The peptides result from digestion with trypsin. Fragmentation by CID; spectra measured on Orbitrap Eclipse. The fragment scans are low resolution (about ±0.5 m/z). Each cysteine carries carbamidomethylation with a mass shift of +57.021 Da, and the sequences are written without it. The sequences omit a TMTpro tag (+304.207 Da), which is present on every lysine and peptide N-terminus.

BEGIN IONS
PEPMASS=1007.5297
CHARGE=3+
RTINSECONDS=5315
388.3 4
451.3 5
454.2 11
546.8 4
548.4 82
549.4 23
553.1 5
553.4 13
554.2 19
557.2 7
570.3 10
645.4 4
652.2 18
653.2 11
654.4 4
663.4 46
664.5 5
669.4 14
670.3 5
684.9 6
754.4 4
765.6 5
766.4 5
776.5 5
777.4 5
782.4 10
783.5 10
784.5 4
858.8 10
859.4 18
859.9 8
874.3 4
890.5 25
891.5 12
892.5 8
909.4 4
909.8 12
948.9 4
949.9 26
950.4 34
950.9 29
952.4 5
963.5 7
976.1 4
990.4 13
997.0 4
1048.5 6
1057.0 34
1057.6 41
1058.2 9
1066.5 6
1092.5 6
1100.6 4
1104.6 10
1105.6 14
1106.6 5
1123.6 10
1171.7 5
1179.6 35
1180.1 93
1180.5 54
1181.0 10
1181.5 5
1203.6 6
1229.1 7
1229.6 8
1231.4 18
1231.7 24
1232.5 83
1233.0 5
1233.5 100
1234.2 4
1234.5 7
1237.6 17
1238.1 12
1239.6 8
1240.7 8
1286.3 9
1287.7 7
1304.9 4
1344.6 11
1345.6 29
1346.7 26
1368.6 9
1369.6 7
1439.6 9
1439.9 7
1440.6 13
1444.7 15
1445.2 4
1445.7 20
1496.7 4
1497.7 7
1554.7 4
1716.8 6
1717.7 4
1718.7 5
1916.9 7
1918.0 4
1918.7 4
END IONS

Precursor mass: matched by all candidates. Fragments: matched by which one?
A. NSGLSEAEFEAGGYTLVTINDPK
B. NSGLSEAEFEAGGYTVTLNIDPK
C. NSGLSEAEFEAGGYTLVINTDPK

NSGLSEAEFEAGGYTVTLNIDPK, labeled B. Ion matches (b and y): 18 for A, 21 for B and 16 for C.

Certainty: 99%
Peaks accounted for: {"y_1": 451.3, "y_2": 548.4, "y_2+i": 549.4, "y_3-H2O": 645.4, "y_3": 663.4, "y_3+i": 664.5, "y_4": 776.5, "b_13^2": 777.4, "b_14^2": 858.8, "y_5": 890.5, "b_15^2": 909.8, "b_16-H2O^2": 949.9, "b_7": 963.5, "b_18-H2O^2": 1057.0, "b_8": 1092.5, "y_7": 1104.6, "b_20^2": 1180.1, "y_8": 1203.6, "y_20^2": 1229.6, "b_9": 1239.6, "y_9-NH3": 1287.7, "y_9": 1304.9, "b_10": 1368.6, "b_10+i": 1369.6, "b_11": 1439.6, "b_12": 1496.7, "b_14": 1716.8, "b_14+i": 1717.7, "b_16": 1916.9, "b_16+i": 1918.0}